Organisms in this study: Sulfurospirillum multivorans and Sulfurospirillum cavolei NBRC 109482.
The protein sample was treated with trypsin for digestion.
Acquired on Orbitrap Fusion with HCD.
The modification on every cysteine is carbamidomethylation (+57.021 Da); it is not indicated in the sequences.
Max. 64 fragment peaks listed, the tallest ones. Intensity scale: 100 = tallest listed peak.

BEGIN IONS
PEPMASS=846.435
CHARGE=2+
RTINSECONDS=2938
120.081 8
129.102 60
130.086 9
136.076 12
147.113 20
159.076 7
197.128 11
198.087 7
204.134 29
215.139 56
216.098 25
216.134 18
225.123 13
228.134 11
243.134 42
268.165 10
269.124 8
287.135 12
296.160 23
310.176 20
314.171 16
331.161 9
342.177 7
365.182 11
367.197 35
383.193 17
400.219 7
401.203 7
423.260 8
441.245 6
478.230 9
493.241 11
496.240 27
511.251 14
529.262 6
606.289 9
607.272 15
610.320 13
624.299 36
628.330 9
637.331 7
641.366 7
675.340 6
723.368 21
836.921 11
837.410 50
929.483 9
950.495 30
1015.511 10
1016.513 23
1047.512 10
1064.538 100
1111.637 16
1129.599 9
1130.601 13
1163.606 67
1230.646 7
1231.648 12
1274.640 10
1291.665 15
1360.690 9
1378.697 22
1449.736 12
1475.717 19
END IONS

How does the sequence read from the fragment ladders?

The 2+ precursor ion, m/z 846.435, has neutral mass 1690.855 Da.

y-ion series, C-terminus onward, starting at 19.018 (water plus a proton):
y1 147.113: +128.095 = K
y2 204.134: +57.021 = G
y3 367.197: +163.063 = Y
y4 496.240: +129.043 = E
y5 624.299: +128.059 = Q
y6 723.368: +99.069 = V
y7 837.410: +114.042 = N
y8 950.495: +113.085 = L/I
y9 1064.538: +114.043 = N
y10 1163.606: +99.068 = V
y11 1291.665: +128.059 = Q
y12 1378.697: +87.032 = S
y13 1449.736: +71.039 = A
Last y ion to whole peptide (MH+): 242.13 = possibly E + L/I, or K + N (order not shown)

For the b series, read from the N-terminus and start from a proton (1.007):
b2 243.134: +242.127 = possibly E + L/I, or K + N (order not shown)
b3 314.171: +71.037 = A
b4 401.203: +87.032 = S
b5 529.262: +128.059 = Q
b6 628.330: +99.068 = V

Putting the steps together: <gap 242.127>ASQVNLNVQEYGK. This is not a full sequence. Read L as L or I.

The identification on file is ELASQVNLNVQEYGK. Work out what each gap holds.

- EL: calculated 242.127, observed 242.127
Whole peptide: calculated 1690.853 Da, measured 1690.855.

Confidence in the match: high, 99%
Fragment matches:
| m/z | ion |
|---|---|
| 129.102 | y1-H2O+ |
| 130.086 | y1-NH3+ |
| 136.076 | imm. Y |
| 147.113 | y1+ |
| 159.076 | internal-AS |
| 198.087 | internal-SQ-H2O |
| 204.134 | y2+ |
| 215.139 | a2+ |
| 216.098 | internal-SQ |
| 225.123 | b2-H2O+ |
| 228.134 | internal-QV |
| 243.134 | b2+ |
| 269.124 | internal-ASQ-H2O |
| 287.135 | internal-ASQ |
| 296.160 | b3-H2O+ |
| 314.171 | b3+ |
| 342.177 | internal-QVN |
| 367.197 | y3+ |
| 383.193 | b4-H2O+ |
| 400.219 | internal-LASQ |
| 401.203 | b4+ |
| 441.245 | internal-VNLN |
| 478.230 | y4-H2O+ |
| 496.240 | y4+ |
| 511.251 | b5-H2O+ |
| 529.262 | b5+ |
| 606.289 | y5-H2O+ |
| 607.272 | y5-NH3+ |
| 610.320 | b6-H2O+ |
| 624.299 | y5+ |
| 628.330 | b6+ |
| 637.331 | y11-H2O++ |
| 723.368 | y6+ |
| 837.410 | y7+ |
| 950.495 | y8+ |
| 1047.512 | y9-NH3+ |
| 1064.538 | y9+ |
| 1163.606 | y10+ |
| 1274.640 | y11-NH3+ |
| 1291.665 | y11+ |
| 1360.690 | y12-H2O+ |
| 1378.697 | y12+ |
| 1449.736 | y13+ |